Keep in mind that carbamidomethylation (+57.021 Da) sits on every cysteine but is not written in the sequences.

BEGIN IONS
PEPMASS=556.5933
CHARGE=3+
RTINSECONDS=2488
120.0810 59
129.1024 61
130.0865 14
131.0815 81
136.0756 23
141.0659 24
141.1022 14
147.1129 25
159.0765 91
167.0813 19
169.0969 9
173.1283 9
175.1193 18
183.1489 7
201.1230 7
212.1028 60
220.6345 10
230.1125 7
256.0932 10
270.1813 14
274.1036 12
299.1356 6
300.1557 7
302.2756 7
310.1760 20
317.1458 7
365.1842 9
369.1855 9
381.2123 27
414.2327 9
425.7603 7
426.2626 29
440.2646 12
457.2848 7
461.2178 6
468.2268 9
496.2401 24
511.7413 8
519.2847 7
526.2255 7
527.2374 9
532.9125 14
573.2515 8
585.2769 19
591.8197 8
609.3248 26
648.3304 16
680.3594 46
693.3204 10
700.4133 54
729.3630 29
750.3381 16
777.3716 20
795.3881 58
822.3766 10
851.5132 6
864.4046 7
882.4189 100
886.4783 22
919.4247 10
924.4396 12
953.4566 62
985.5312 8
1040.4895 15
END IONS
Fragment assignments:
147.11,y1
519.28,y4
648.33,y5
777.37,y6
924.44,y7
693.32,y11++
750.34,y12++
532.91,y13+++
169.10,b2
129.10,y1-H2O
130.09,y1-NH3
141.10,a2
120.08,imm F
Peptide call: APNGQEFFEETRDK (prob. 0.99)
Elemental formula: C72H106N20O26; Error: -0.4 ppm; Source protein: asparagine synthase (glutamine-hydrolyzing) (AS-B, D7FL91); Position in protein: 363-376; Organism: Ectocarpus siliculosus; Observed mass: 1666.758 Da; Residues the ladder does not order: G4-F7, T11-D13
Looks chimeric with: ASASDALDAYK, 2+, precursor 556.27. Ions: b2 159.08, b3 230.11, y2 310.18, b4 317.15, y3 381.21, y4 496.24, y5 609.32, y6 680.36, y7 795.39, y8 882.42, y9 953.46, y10 1040.49

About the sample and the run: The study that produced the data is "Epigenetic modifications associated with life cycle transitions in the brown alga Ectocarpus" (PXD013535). The sample was prepared from Ectocarpus siliculosus. Conditions of this sample: strain: Ec32; material: histones from isolated nuclei; extract: acid-extracted histones, SDS-PAGE gel band, protease digest. The proteins were cleaved with trypsin. Mass spectrometer Q Exactive HF-X, fragmentation HCD.